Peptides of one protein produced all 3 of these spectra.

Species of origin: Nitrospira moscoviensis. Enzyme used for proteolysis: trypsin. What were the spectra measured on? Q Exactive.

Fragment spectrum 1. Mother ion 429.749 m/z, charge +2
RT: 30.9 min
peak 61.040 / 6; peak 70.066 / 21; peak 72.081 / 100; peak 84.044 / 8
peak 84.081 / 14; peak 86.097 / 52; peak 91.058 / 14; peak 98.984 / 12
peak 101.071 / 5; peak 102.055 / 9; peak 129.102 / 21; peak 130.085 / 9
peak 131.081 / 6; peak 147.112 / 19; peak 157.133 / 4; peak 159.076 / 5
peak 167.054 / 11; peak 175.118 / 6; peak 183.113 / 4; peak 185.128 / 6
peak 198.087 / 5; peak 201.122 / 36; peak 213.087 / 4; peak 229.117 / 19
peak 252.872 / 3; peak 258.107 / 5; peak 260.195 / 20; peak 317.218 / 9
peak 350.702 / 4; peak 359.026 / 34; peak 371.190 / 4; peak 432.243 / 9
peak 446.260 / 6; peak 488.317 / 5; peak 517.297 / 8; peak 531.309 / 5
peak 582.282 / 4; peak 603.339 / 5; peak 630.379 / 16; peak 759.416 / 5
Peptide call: VELAEGLK
Estimated probability: 99%
Ion assignments: V immonium = 72.081; L/I immonium = 86.097; a2 = 201.122; y1-H2O = 129.102; y2 = 260.195; y1 = 147.112; b2 = 229.117; y6 = 630.379; K-NH3 immonium = 84.081; y3 = 317.218; E immonium = 102.055; y1-NH3 = 130.085; y5 = 517.297; E-H2O immonium = 84.044; y4 = 446.260; internal LA = 185.128; internal AEG = 258.107; y7 = 759.416; internal LAEG = 371.190; internal LA-CO = 157.133

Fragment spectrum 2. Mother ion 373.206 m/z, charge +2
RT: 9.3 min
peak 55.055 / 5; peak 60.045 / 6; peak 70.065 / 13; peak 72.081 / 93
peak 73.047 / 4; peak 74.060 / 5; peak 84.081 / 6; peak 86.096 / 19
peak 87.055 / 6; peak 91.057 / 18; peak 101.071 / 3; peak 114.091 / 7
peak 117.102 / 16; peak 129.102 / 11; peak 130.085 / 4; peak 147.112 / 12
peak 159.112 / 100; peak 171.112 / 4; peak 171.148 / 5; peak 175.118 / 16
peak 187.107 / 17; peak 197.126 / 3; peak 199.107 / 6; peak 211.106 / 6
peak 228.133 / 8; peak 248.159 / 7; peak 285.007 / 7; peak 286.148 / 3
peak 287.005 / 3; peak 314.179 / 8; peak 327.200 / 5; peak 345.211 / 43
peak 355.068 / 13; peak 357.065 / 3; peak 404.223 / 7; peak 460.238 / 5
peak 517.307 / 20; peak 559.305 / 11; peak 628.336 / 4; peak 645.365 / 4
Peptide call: SVVDPTK
Estimated probability: 99%
Ion assignments: a2 = 159.112; V immonium = 72.081; y3 = 345.211; b2 = 187.107; P immonium = 70.065; y1 = 147.112; y5 = 559.305; y1-H2O = 129.102; y2 = 248.159; K-NH3 immonium = 84.081; a1 = 60.045; internal PT = 199.107; y4 = 460.238; T immonium = 74.060; y3-H2O = 327.200; internal PT-CO = 171.112; y1-NH3 = 130.085

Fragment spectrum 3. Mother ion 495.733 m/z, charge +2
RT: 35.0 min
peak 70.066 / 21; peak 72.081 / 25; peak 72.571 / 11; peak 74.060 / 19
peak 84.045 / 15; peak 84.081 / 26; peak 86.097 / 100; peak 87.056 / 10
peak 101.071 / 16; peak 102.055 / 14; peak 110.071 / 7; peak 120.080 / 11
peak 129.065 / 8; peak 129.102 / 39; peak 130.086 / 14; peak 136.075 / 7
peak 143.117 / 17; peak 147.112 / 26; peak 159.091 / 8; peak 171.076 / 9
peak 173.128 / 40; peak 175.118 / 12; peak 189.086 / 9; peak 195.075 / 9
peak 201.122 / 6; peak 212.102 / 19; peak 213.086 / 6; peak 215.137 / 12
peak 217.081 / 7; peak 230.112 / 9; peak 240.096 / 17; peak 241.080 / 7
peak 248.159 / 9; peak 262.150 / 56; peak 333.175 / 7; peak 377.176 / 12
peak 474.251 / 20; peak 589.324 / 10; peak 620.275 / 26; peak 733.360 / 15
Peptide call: QELGWDSR
Estimated probability: 99%
Ion assignments: L/I immonium = 86.097; y2 = 262.150; y5 = 620.275; b2-H2O = 240.096; a1 = 101.071; E-H2O immonium = 84.045; y6 = 733.360; E immonium = 102.055; y3 = 377.176; y1 = 175.118; a2 = 230.112; W immonium = 159.091; b2-NH3 = 241.080

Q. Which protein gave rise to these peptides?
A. Putative UDP-glucose 4-epimerase (NITMOv2_4165, A0A0K2GHX0).

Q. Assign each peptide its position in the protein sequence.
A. SVVDPTK (272-278), QELGWDSR (281-288), VELAEGLK (289-296).

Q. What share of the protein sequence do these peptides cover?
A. Of 307 residues, they cover 23 (7%).